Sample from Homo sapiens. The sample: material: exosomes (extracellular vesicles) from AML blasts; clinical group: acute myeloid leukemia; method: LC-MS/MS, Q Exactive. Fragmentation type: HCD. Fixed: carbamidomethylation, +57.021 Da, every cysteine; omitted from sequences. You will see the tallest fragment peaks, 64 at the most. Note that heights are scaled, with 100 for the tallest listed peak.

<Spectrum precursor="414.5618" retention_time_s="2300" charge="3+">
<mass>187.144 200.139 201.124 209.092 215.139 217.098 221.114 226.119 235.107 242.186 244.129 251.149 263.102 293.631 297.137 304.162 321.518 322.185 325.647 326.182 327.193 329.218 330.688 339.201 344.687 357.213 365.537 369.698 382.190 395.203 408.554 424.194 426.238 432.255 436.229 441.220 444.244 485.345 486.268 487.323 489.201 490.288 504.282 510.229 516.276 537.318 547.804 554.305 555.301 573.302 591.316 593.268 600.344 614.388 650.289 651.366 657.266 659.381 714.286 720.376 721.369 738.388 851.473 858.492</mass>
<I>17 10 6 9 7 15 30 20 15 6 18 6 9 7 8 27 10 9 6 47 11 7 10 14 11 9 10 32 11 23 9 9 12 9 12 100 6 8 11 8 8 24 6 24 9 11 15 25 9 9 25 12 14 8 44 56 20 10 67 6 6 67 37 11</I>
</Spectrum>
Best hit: FDKLSPLHER, confident
Modifications: none
Chemical formula: C56H88N16O16
Monoisotopic mass: 1240.6564 Da
From protein: Proteasome subunit beta type-9 (PSMB9, P28065)
Residues: 51-60
Organism: Homo sapiens
Fragment ions: int(LS) (201.12) | y3^2 (221.11) | a2 (235.11) | int(KL) (242.19) | b4-17^2 (244.13) | int(LH) (251.15) | b2 (263.10) | y2 (304.16) | y5^2 (326.18) | y8^3 (327.19) | int(KLS) (329.22) | b6^2 (344.69) | int(DKL) (357.21) | y9^3 (365.54) | y6^2 (369.70) | prec-18^3 (408.55) | y3-17 (424.19) | y7^2 (426.24) | y3 (441.22) | int(DKLS) (444.24) | b4-18 (486.27) | y8^2 (490.29) | b4 (504.28) | y9^2 (547.80) | y4 (554.31) | b5-18 (573.30) | b5 (591.32) | y6-18 (720.38) | y6-17 (721.37) | y6 (738.39) | y7 (851.47)